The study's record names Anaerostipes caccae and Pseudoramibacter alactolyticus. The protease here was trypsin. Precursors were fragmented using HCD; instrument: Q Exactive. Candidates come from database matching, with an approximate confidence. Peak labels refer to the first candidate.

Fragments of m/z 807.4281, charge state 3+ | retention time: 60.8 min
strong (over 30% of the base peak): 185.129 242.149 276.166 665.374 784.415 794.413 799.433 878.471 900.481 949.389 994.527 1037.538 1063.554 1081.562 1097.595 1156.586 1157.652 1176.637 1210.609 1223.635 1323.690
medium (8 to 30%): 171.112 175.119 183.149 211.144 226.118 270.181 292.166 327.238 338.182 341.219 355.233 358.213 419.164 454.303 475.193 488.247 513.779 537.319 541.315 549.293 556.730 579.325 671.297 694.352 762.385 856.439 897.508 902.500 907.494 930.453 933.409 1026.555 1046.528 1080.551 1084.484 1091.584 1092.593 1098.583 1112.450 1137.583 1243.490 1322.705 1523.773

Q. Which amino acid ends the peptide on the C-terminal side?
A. Residue: lysine (K).

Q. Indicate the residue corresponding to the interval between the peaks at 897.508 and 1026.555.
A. The separation is 129.047, consistent with glutamate (E) at residue mass 129.043.

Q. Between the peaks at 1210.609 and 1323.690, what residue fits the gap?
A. The interval measures 113.081 and matches leucine or isoleucine (L/I), residue mass 113.084.

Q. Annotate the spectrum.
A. [(537.319, "y4"), (665.374, "y5"), (794.413, "y6"), (907.494, "y7"), (994.527, "y8"), (1081.562, "y9"), (1210.609, "y10"), (1323.690, "y11"), (1523.773, "y13"), (762.385, "y13 2+"), (171.112, "b2"), (784.415, "b7"), (897.508, "b8"), (1026.555, "b9"), (513.779, "b9 2+"), (1097.595, "b10"), (549.293, "b10 2+"), (878.471, "b16 2+"), (1137.583, "b20 2+"), (1063.554, "y9-H2O"), (1080.551, "b10-NH3"), (1322.705, "b12-NH3"), (185.129, "internal AI")]

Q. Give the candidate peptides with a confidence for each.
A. GINKEELIEAIESSIEQAYRK (high)

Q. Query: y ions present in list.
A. y4, y5, y6, y7, y8, y9, y10, y11 and y13.

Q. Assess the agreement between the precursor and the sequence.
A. The calculated m/z equals 807.4271; accordingly, the error equals +1.2 ppm.